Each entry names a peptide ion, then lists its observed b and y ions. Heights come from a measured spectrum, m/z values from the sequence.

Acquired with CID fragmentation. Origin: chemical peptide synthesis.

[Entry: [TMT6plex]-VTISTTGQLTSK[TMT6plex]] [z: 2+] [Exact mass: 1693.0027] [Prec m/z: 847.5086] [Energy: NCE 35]
      mass       Int.      label
================================
   329.239         42         b1
   376.276         23         y1
   430.286         49         b2
   431.763          8      y6^2+
   463.308         35         y2
   543.370         42         b3
   564.355         52         y3
   630.402         35         b4
   677.440         38         y4
   683.393          4     y11^2+
   731.450         20         b5
   805.498         13         y5
   832.498         20         b6
   862.520         53         y6
   889.519         12         b7
   963.567         47         y7
  1017.578         36         b8
  1064.615         41         y8
  1130.662         29         b9
  1151.647        100         y9
  1231.710         17        b10
  1264.731         28        y10
  1318.742          6        b11
  1365.779         72        y11
END

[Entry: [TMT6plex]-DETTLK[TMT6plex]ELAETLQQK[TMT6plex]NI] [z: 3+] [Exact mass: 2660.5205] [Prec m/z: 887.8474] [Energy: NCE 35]
      mass       Int.      label
================================
   345.197         28         b1
   430.264          4      y5^2+
   474.240         12         b2
   486.806          3      y6^2+
   537.329          4      y7^2+
   573.842         20      b6^2+
   575.287          7         b3
   601.851          4      y8^2+
   603.403         23         y3
   637.369          3      y9^2+
   638.363         45      b7^2+
   676.335          8         b4
   693.911          5     y10^2+
   694.906         39      b8^2+
   730.424         48      b9^2+
   731.461         37         y4
   758.433          9     y11^2+
   789.419         13         b5
   794.945         59     b10^2+
   845.469        100     b11^2+
   859.520         67         y5
   902.011         17     b12^2+
   937.062          5     y12^2+
   966.041         43     b13^2+
   972.604         24         y6
   993.604          5     y13^2+
  1030.070         23     b14^2+
  1044.127         12     y14^2+
  1073.652         32         y7
  1094.651         23     y15^2+
  1146.677          4         b6
  1159.173         13     y16^2+
  1202.694         20         y8
  1208.699          8     b15^2+
  1265.720          1     b16^2+
  1273.731         19         y9
  1275.720          7         b7
  1386.815         11        y10
  1388.804          4         b8
  1459.841          3         b9
  1515.858          5        y11
  1588.883          3        b10
END

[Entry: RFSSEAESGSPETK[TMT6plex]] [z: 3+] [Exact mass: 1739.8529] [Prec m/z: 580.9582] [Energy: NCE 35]
      mass       Int.      label
================================
   352.213        100      y4^2+
   376.276         13         y1
   395.729          8      y5^2+
   404.185          2      b7^2+
   424.240          3      y6^2+
   447.701          2      b8^2+
   467.756         10      y7^2+
   476.212          4      b9^2+
   477.323         21         y2
   478.241          5         b4
   519.728         25     b10^2+
   532.277          2      y8^2+
   568.254          2     b11^2+
   606.366         11         y3
   607.283          5         b5
   632.776          9     b12^2+
   675.833          2     y11^2+
   678.321          3         b6
   683.299         13     b13^2+
   703.419         35         y4
   790.451          2         y5
   792.883          1     y13^2+
   807.363         11         b7
   847.472          1         y6
   894.395          6         b8
   951.417          4         b9
  1038.449         33        b10
END

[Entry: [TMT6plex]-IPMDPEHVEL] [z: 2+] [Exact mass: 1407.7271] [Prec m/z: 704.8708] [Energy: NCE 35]
      mass       Int.      label
================================
   343.254         13         b1
   497.272          7         y4
   525.268         98      b7^2+
   533.747          1      y9^2+
   571.348          2         b3
   574.802         88      b8^2+
   626.314          2         y5
   639.323         75      b9^2+
   686.374        100         b4
   723.367         41         y6
   912.470         29         b6
  1049.529          6         b7
  1066.487         13         y9
  1148.597          1         b8
END